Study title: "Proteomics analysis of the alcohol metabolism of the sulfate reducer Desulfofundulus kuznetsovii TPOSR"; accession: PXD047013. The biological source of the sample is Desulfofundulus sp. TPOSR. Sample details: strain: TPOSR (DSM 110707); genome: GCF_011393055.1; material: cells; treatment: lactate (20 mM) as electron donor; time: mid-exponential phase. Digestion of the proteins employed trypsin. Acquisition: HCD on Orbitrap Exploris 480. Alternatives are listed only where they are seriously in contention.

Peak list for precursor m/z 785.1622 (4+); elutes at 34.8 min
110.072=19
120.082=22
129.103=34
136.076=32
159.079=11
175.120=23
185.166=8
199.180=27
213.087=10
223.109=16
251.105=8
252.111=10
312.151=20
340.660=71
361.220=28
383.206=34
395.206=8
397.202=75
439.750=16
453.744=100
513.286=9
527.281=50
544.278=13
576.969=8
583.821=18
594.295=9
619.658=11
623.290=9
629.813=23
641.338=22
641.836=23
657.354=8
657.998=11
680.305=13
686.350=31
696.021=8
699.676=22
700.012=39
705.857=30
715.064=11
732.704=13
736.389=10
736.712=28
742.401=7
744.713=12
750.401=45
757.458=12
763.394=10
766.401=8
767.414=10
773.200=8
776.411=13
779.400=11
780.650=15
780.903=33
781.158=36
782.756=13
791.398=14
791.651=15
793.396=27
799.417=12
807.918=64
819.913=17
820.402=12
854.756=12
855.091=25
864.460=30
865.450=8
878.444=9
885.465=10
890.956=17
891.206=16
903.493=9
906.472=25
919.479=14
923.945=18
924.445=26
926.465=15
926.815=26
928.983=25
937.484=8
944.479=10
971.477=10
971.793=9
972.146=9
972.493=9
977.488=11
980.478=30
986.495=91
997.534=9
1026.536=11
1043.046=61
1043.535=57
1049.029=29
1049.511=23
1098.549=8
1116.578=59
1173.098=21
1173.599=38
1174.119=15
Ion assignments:
* 110.07 = imm H
* 120.08 = imm F
* 159.08 = internal AS
* 175.12 = y1
* 213.09 = internal PD
* 312.15 = b5 2+
* 340.66 = b6 2+
* 361.22 = y3
* 397.20 = b7 2+
* 453.74 = b8 2+
* 527.28 = b9 2+
* 583.82 = b10 2+
* 594.30 = y12 2+
* 619.66 = y18 3+
* 623.29 = b5
* 629.81 = y13 2+
* 641.34 = b11 2+
* 641.84 = b11 2+ iso1
* 658.00 = y19 3+
* 680.31 = b6
* 686.35 = y14 2+
* 705.86 = b12 2+
* 744.71 = y21 3+
* 750.40 = y15 2+
* 780.65 = precursor-H2O 4+
* 780.90 = precursor-NH3 4+
* 781.16 = precursor-NH3 4+ iso1
* 793.40 = b7
* 807.92 = y16 2+
* 819.91 = b14 2+
* 864.46 = y17 2+
* 906.47 = b8
* 926.47 = b26 3+
* 928.98 = y18 2+
* 977.49 = y19-H2O 2+
* 986.50 = y19 2+
* 1043.05 = y20 2+
* 1116.58 = y21 2+
* 1173.10 = y22 2+
* 1173.60 = y22 2+ iso1
Likeliest peptide: RAEEHGIIFLDEIDKIASREGGAGPDVSR (prob. 99%)
PTMs: none
Chemical formula: C134H217N41O46
Theoretical neutral mass: 3136.5901 Da
Explained intensity: 57%
Bonds covered: 15 of 28
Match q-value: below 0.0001